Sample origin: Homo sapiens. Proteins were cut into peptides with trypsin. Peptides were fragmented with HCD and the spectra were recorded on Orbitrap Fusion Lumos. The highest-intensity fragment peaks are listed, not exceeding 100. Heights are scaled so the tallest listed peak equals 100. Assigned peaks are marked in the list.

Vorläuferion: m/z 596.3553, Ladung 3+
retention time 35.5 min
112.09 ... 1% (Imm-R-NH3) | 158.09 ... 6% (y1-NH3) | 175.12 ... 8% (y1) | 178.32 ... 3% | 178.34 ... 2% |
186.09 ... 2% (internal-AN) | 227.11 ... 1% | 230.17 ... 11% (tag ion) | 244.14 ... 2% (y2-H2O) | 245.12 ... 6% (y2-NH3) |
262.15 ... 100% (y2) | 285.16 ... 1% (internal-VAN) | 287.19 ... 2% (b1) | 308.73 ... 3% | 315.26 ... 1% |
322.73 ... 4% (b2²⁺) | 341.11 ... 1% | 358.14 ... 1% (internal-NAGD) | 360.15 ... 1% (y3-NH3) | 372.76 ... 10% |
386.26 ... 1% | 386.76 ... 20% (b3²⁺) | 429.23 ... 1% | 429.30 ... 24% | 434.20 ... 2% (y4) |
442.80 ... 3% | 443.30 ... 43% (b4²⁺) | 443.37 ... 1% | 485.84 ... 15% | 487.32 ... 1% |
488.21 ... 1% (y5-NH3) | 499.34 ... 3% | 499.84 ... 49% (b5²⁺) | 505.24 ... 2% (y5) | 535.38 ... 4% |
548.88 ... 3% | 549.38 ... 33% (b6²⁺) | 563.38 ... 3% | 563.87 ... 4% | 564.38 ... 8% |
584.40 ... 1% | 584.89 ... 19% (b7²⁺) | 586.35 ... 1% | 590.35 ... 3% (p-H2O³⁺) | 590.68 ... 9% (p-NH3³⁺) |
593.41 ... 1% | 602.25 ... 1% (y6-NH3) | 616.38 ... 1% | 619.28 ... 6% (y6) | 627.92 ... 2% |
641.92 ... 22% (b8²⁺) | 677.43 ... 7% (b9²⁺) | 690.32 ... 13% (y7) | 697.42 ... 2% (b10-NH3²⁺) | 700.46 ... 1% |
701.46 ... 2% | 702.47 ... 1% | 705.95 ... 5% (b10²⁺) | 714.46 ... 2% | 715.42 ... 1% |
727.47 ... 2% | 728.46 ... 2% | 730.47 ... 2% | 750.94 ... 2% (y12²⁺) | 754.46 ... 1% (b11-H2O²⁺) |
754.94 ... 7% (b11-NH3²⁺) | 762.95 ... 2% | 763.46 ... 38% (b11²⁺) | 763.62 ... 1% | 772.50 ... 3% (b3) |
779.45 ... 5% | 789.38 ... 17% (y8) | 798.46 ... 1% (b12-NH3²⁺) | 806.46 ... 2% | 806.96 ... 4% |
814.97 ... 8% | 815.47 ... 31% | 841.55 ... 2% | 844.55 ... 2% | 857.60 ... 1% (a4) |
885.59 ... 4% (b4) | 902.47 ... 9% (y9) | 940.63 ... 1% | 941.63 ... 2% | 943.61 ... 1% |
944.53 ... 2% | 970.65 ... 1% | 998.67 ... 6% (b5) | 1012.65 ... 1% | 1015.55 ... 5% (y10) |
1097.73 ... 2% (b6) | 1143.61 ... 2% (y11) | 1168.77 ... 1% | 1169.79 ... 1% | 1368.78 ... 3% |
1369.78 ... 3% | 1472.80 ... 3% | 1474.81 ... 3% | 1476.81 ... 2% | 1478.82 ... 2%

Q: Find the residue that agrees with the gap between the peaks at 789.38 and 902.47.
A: The residue mass of leucine or isoleucine (L/I) is 113.08, which matches the gap of 113.09.

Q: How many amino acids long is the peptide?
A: Length: 13 residues.

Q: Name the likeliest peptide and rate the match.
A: [+229.1629]-GK[+229.1629]QLIVANAGDSR (99%)

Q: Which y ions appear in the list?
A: y1, y2, y4, y5, y6, y7, y8, y9, y10, y11 and y12.

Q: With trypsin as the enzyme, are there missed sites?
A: Yes; the enzyme missed 1, after K2.

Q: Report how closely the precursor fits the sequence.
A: The error is -1.5 ppm relative to the theoretical m/z of 596.3562.